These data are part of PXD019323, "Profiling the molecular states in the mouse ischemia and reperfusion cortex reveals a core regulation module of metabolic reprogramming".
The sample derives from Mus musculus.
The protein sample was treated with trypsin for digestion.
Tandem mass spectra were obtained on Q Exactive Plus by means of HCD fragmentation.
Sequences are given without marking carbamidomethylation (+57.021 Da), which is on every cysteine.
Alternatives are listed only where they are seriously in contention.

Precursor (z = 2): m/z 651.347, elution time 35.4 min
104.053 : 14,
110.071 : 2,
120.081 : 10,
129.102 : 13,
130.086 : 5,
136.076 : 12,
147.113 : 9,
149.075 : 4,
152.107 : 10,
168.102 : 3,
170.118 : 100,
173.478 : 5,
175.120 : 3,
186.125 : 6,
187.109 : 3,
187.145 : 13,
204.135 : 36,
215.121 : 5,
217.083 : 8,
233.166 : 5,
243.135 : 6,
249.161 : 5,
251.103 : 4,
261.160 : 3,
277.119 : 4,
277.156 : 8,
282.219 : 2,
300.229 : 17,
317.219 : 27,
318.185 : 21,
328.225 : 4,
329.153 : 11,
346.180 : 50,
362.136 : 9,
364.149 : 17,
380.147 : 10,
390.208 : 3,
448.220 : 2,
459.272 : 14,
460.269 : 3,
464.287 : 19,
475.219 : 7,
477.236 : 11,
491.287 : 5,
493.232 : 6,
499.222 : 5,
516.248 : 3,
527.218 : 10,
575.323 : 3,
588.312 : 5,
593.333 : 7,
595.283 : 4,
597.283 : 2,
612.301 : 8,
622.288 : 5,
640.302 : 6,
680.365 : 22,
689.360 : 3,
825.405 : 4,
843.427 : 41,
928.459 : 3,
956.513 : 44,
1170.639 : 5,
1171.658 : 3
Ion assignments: Imm-M (104.05) | Imm-F (120.08) | y1-H2O (129.10) | y1-NH3 (130.09) | Imm-Y (136.08) | y1 (147.11) | y2-H2O (186.13) | y2-NH3 (187.11) | y2 (204.14) | internal SE (217.08) | internal FL-CO (233.17) | internal LY-CO (249.16) | internal YS (251.10) | internal FL (261.16) | internal EF (277.12) | internal LY (277.16) | internal K(hib)L-CO (300.23) | y3 (317.22) | a2 (318.19) | internal K(hib)L (328.23) | b2-NH3 (329.15) | b2 (346.18) | internal YSE-H2O (362.14) | internal SEF (364.15) | internal YSE (380.15) | b3 (459.27) | y4 (464.29) | internal SEFL (477.24) | internal K(hib)LY (491.29) | internal LYSE (493.23) | internal YSEF (527.22) | y5-H2O (575.32) | y5 (593.33) | y6 (680.37) | y7-H2O (825.41) | y7 (843.43) | y8 (956.51) | y9 (1170.64)
Peptide: MK(hib)LYSEFLGK (90%)
Mods: hydroxyisobutyrylation on K2; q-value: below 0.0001